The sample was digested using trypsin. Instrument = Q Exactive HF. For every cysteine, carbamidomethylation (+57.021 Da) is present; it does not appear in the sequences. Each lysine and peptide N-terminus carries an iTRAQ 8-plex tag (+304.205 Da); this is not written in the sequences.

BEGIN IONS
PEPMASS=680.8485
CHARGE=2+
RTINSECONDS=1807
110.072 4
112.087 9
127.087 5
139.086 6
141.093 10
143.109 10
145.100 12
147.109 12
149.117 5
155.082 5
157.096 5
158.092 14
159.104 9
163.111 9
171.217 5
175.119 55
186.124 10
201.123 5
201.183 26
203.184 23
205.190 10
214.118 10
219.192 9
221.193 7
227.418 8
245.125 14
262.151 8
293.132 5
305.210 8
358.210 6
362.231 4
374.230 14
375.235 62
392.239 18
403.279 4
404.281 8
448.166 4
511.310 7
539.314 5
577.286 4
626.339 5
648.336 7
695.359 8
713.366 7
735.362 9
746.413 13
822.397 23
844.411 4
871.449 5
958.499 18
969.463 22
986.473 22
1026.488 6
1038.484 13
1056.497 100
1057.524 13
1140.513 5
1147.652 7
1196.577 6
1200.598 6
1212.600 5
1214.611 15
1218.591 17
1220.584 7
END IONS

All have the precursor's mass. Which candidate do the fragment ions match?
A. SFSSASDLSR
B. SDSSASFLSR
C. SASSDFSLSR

SFSSASDLSR (A). Matched fragment ions of the b and y series: 14 for A, 6 for B and 6 for C.

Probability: 99%
What each peak is:
m/z 175.119: y(1)+ +R
m/z 262.151: y(2)+ +S
m/z 375.235: y(3)+ +L
m/z 577.286: y(5)+ +SD
m/z 648.336: y(6)+ +A
m/z 735.362: y(7)+ +S
m/z 822.397: y(8)+ +S
m/z 969.463: y(9)+ +F
m/z 392.239: b(1)+ +S
m/z 539.314: b(2)+ +F
m/z 626.339: b(3)+ +S
m/z 713.366: b(4)+ +S
m/z 871.449: b(6)+ +AS
m/z 986.473: b(7)+ +D
m/z 158.092: y(1)-NH3+
m/z 245.125: y(2)-NH3+
m/z 358.210: y(3)-NH3+
m/z 695.359: b(4)-H2O+
m/z 511.310: a(2)+
m/z 112.087: immonium R-NH3
m/z 305.210: intact tag